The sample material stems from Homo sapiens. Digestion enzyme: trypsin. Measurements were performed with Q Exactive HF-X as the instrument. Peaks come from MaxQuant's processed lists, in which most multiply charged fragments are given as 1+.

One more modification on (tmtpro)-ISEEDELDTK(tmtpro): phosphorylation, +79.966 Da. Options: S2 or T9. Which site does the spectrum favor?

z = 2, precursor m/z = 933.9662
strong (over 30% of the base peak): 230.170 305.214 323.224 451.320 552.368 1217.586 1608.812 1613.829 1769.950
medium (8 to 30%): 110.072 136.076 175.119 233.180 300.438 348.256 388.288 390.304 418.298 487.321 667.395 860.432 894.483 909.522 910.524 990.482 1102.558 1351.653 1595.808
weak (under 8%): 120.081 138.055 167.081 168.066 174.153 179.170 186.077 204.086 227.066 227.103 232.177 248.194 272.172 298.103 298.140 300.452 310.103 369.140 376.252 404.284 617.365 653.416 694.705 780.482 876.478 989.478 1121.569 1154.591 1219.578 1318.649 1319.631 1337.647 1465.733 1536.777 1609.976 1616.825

The site is S2, and the peptide is written (tmtpro)-IS(ph)EEDELDTK(tmtpro). Fits S2, not T9: y2 at 552.368, y3 at 667.395 and y5 at 909.522.

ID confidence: 0.99
Fragment annotation: 305.214 = intact tag, 390.304 = a1, 418.298 = b1, 451.320 = y1, 487.321 = b2-H3PO4, 552.368 = y2, 667.395 = y3, 780.482 = y4, 860.432 = b5-H3PO4, 909.522 = y5, 989.478 = b6-H3PO4, 1102.558 = b7-H3PO4, 1217.586 = b8-H3PO4, 1351.653 = y9-H3PO4